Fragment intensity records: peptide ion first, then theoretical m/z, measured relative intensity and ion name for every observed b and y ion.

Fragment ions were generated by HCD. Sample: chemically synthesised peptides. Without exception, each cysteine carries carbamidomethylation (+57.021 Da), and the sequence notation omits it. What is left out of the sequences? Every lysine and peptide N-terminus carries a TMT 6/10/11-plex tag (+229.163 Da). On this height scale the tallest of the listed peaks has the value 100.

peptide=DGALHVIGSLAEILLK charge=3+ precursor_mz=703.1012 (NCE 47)
345.1971;2 [b1]
362.2030;78 [b5^2+]
376.2757;25 [y1]
402.2186;3 [b2]
411.7372;21 [b6^2+]
468.2792;4 [b7^2+]
473.2557;37 [b3]
489.3598;19 [y2]
496.7899;4 [b8^2+]
540.3060;3 [b9^2+]
586.3398;100 [b4]
602.4438;13 [y3]
715.5280;5 [y4]
723.3987;16 [b5]
822.4671;3 [b6]
844.5705;3 [y5]
915.6076;3 [y6]

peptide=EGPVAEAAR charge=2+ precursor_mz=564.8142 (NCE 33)
175.1190;100 [y1]
317.1932;68 [y3]
359.2128;54 [b1]
416.2343;24 [b2]
513.2870;10 [b3]
612.3555;33 [b4]
683.3926;37 [b5]
713.3940;18 [y7]
770.4155;70 [y8]
812.4351;67 [b6]
883.4723;42 [b7]
954.5094;34 [b8]

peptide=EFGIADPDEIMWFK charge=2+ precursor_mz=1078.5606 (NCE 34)
359.2128;30 [b1]
376.2757;28 [y1]
506.2812;15 [b2]
523.3442;32 [y2]
563.3027;33 [b3]
676.3867;27 [b4]
709.4235;24 [y3]
747.4238;15 [b5]
840.4639;18 [y4]
862.4508;100 [b6]
953.5480;9 [y5]
1074.5305;11 [b8]
1082.5906;11 [y6]
1203.5731;9 [b9]
1294.6703;39 [y8]
1316.6571;4 [b10]
1480.7344;3 [y10]

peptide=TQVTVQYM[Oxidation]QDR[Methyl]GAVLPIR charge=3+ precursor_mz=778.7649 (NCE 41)
175.1190;100 [y1]
288.2030;4 [y2]
331.2179;32 [b1]
385.2558;34 [y3]
448.2954;42 [y8^2+]
459.2765;54 [b2]
498.3398;15 [y4]
505.8089;2 [y9^2+]
558.3448;43 [b3]
569.8382;8 [y10^2+]
597.4083;6 [y5]
659.3926;56 [b4]
668.4454;10 [y6]
725.4669;39 [y7]
758.4610;35 [b5]
838.4510;3 [y14^2+]
869.4432;6 [b13^2+]
886.5195;36 [b6]
895.5836;3 [y8]
918.9774;3 [b14^2+]
1049.5829;9 [b7]

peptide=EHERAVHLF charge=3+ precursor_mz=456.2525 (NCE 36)
166.0863;37 [y1]
279.1703;9 [y2]
359.2128;16 [b1]
391.2113;38 [b4^2+]
426.7299;45 [b5^2+]
476.2641;78 [b6^2+]
496.2717;13 [b2]
544.7936;100 [b7^2+]
625.3143;11 [b3]
781.4154;6 [b4]
852.4525;5 [b5]
951.5209;24 [b6]

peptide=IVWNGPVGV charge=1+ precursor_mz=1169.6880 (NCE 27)
343.2543;38 [b1]
371.2289;15 [y4]
428.2504;16 [y5]
442.3227;81 [b2]
628.4020;68 [b3]
728.3726;22 [y7]
742.4449;100 [b4]
799.4664;70 [b5]
827.4410;11 [y8]
995.5876;66 [b7]
1052.6090;33 [b8]

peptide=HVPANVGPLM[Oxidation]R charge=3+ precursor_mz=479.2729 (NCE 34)
175.1190;20 [y1]
184.1182;2 [b1^2+]
233.6524;6 [b2^2+]
266.6492;11 [y4^2+]
282.1788;13 [b3^2+]
295.1600;5 [y5^2+]
317.6974;27 [b4^2+]
322.1544;2 [y2]
344.6942;2 [y6^2+]
367.2291;47 [b1]
374.7188;56 [b5^2+]
424.2530;8 [b6^2+]
435.2384;5 [y3]
452.7637;3 [b7^2+]
466.2975;100 [b2]
485.7606;3 [y9^2+]
532.2912;22 [y4]
535.2948;2 [y10^2+]
589.3126;46 [y5]
634.3874;13 [b4]
688.3810;8 [y6]
748.4304;22 [b5]
802.4240;7 [y7]
847.4988;1 [b6]
873.4611;3 [y8]
904.5202;1 [b7]

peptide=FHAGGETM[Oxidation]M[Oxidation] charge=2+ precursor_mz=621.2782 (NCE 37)
166.0532;62 [y1]
313.0887;38 [y2]
321.6817;21 [b4^2+]
350.1924;42 [b5^2+]
377.2386;42 [b1]
414.1363;11 [y3]
414.7137;85 [b6^2+]
465.2375;45 [b7^2+]
514.2975;100 [b2]
538.7552;8 [b8^2+]
585.3347;58 [b3]
642.3561;35 [b4]
699.3776;44 [b5]
828.4202;97 [b6]
929.4678;26 [b7]
1076.5033;3 [b8]

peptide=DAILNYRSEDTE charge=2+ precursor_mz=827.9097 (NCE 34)
148.0604;7 [y1]
249.1081;9 [y2]
345.1971;59 [b1]
364.1351;1 [y3]
416.2343;48 [b2]
529.3184;51 [b3]
538.3085;16 [b7^2+]
580.2097;1 [y5]
581.8245;3 [b8^2+]
642.4024;29 [b4]
646.3458;14 [b9^2+]
703.8593;100 [b10^2+]
736.3108;4 [y6]
754.3831;6 [b11^2+]
756.4453;31 [b5]
899.3741;4 [y7]
919.5087;9 [b6]
1013.4171;6 [y8]
1126.5011;10 [y9]
1239.5852;5 [y10]
1310.6223;21 [y11]

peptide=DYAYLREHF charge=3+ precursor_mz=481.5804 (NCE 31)
166.0863;33 [y1]
303.1452;7 [y2]
345.1971;24 [b1]
351.1901;3 [y5^2+]
432.1878;2 [y3]
432.7218;4 [y6^2+]
468.2403;2 [y7^2+]
506.2767;39 [b6^2+]
508.2605;48 [b2]
549.7720;4 [y8^2+]
570.7980;81 [b7^2+]
579.2976;61 [b3]
588.2889;15 [y4]
639.3275;100 [b8^2+]
701.3729;30 [y5]
742.3609;26 [b4]
855.4450;6 [b5]
864.4363;22 [y6]
935.4734;6 [y7]
1098.5367;2 [y8]
1140.5887;4 [b7]

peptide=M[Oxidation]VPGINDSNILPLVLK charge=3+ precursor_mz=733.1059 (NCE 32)
376.2757;28 [y1]
399.7862;20 [y5^2+]
456.3282;4 [y6^2+]
476.2740;32 [b2]
489.3598;30 [y2]
588.4282;19 [y3]
630.3483;6 [b4]
701.5123;6 [y4]
743.4323;21 [b5]
798.5651;100 [y5]
857.4752;7 [b6]
911.6491;13 [y6]
972.5022;5 [b7]
1059.5342;3 [b8]
1173.5771;21 [b9]
1286.6613;8 [b10]
1399.7452;10 [b11]

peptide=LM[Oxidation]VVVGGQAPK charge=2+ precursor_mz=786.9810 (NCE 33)
343.2543;10 [b1]
376.2757;4 [y1]
473.3285;32 [y2]
490.2897;5 [b2]
544.3656;7 [y3]
589.3581;5 [b3]
672.4242;2 [y4]
688.4265;7 [b4]
729.4457;4 [y5]
786.4671;25 [y6]
787.4949;100 [b5]
844.5164;1 [b6]
885.5355;10 [y7]
984.6039;5 [y8]
1029.5964;3 [b8]
1083.6724;2 [y9]
1100.6335;4 [b9]
1230.7078;1 [y10]